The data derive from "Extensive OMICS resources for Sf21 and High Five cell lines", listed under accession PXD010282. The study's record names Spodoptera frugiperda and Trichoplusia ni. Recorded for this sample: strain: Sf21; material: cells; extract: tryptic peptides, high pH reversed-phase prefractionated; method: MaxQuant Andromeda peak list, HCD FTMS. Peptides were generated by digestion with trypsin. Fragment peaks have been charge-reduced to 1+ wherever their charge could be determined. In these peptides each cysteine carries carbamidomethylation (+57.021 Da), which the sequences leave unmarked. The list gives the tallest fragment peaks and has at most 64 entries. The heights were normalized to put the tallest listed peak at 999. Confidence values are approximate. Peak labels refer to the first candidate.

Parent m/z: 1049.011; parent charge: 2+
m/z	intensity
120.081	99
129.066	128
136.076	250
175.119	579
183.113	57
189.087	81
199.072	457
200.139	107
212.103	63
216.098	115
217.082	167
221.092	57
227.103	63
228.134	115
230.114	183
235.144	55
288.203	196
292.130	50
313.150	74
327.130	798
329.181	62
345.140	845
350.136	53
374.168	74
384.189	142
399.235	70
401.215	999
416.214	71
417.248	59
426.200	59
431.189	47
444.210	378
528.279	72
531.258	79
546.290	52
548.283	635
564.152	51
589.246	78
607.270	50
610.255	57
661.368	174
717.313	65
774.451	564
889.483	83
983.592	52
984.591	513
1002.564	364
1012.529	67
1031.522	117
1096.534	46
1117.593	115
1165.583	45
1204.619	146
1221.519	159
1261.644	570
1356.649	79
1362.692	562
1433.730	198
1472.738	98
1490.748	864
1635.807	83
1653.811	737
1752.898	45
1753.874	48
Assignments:
175.119	y1 +R
401.215	y3 +PE
548.283	y4 +F
661.368	y5 +L
774.451	y6 +L
889.483	y7 +D
1002.564	y8 +L
1117.593	y9 +D
1204.619	y10 +S
1261.644	y11 +G
1362.692	y12 +T
1433.730	y13 +A
1490.748	y14 +G
1653.811	y15 +Y
217.082	b2 +DT
345.140	b3 +Q
444.210	b4 +V
607.270	b5 +Y
384.189	y3-NH3
531.258	y4-NH3
1472.738	y14-H2O
1635.807	y15-H2O
199.072	b2-H2O
327.130	b3-H2O
426.200	b4-H2O
189.087	a2
416.214	a4
129.066	internal GA
200.139	internal QV-CO
212.103	internal TQ-H2O
221.092	internal YG
227.103	internal PE
228.134	internal QV
230.114	internal TQ
292.130	internal YGA
329.181	internal TQV
374.168	internal FPE
120.081	imm. F
136.076	imm. Y
First choice: DTQVYGATGSDLDLLFPER (high)
Formula: C92H141N23O33 | Theoretical neutral mass: 2096.0062 Da | Bond coverage: 16 of 18 | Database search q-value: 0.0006